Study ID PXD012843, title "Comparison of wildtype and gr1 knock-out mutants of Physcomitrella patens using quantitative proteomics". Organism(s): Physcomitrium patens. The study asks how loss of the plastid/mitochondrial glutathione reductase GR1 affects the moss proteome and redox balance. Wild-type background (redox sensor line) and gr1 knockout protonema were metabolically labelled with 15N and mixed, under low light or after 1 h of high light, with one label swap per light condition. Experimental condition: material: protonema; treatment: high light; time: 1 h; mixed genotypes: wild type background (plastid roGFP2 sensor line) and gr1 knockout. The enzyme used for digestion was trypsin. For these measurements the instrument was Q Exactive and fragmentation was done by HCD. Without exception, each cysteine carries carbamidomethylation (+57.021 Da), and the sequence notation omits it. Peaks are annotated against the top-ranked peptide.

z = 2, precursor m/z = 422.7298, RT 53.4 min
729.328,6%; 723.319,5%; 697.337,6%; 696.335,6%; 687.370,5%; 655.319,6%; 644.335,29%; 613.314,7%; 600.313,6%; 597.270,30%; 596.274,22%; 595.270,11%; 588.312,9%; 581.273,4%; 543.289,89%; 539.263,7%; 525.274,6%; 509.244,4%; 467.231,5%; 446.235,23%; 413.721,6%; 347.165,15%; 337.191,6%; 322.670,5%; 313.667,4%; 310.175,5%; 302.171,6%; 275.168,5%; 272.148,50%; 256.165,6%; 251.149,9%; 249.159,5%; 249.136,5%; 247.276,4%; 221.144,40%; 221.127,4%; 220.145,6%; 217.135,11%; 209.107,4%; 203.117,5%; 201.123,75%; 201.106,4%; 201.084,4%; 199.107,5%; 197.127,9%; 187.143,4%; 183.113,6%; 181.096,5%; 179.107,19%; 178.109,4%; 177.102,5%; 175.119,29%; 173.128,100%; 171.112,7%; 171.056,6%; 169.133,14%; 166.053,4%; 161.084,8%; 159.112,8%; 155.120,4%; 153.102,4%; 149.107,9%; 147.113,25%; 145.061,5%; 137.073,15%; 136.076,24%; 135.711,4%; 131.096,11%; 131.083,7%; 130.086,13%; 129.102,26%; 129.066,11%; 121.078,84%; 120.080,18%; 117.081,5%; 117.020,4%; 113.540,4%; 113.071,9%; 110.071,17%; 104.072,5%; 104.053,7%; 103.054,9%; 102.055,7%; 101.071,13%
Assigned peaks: y1 (175.119), y3 (347.165), y4 (446.235), y5 (543.289), y5^2+ (272.148), y6 (644.335), y6^2+ (322.670), b2 (201.123), b3 (302.171), y5-18 (525.274), y6-18^2+ (313.667), b2-18 (183.113), a2 (173.128), prec-18^2+ (413.721)
Best candidate: SLTPVGDR
Estimated probability: 98%
Calculated mass: 843.4450 Da
Precursor error: +0.0 ppm
Bond coverage: 5 of 7
From protein: Aldehyde oxidase (LOC112282929, A0A2K1KK97)
Organism: Physcomitrium patens
Observed mass: 843.445 Da